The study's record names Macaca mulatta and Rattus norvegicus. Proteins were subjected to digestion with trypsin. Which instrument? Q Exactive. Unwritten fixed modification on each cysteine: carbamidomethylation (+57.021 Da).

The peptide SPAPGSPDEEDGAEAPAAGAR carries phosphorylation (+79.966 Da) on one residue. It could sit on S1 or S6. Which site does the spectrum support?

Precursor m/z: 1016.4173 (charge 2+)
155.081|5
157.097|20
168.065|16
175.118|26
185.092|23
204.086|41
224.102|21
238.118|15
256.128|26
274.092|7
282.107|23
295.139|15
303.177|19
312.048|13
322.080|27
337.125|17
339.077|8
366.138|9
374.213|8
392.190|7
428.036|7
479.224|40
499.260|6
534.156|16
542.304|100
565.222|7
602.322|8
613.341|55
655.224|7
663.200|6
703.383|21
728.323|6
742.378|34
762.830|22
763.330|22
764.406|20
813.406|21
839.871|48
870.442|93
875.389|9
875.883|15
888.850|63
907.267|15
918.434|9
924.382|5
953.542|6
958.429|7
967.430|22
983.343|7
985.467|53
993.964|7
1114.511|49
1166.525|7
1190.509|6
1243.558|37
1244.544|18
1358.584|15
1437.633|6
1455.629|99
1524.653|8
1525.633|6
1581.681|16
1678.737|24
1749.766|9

The modification is assigned to S6: SPAPGS[Phospho]PDEEDGAEAPAAGAR. Evidence: b2 at 185.092, b3 at 256.128 and y18(2+) at 888.850. Fits S6. Does not fit S1.

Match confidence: high
Annotated peaks:
* 175.118 = y1
* 303.177 = y3
* 374.213 = y4
* 542.304 = y6
* 613.341 = y7
* 742.378 = y8
* 870.442 = y10
* 985.467 = y11
* 1114.511 = y12
* 1243.558 = y13
* 1358.584 = y14
* 1455.629 = y15
* 728.323 = y15(2+)
* 888.850 = y18(2+)
* 924.382 = y19(2+)
* 185.092 = b2
* 256.128 = b3
* 1437.633 = y15-H2O
* 1524.653 = y16-H3PO4
* 762.830 = y16-H3PO4(2+)
* 1581.681 = y17-H3PO4
* 1678.737 = y18-H3PO4
* 839.871 = y18-H3PO4(2+)
* 1749.766 = y19-H3PO4
* 875.389 = y19-H3PO4(2+)
* 238.118 = b3-H2O
* 392.190 = b5-H2O
* 479.224 = b6-H3PO4
* 157.097 = a2
* 967.430 = parent-H3PO4(2+)
* 155.081 = int PG
* 322.080 = int PGS[Phospho]
* 534.156 = int PGS[Phospho]PD
* 663.200 = int PGS[Phospho]PDE
* 763.330 = y16-H3PO4(2+) isotope
* 875.883 = y19-H3PO4(2+) isotope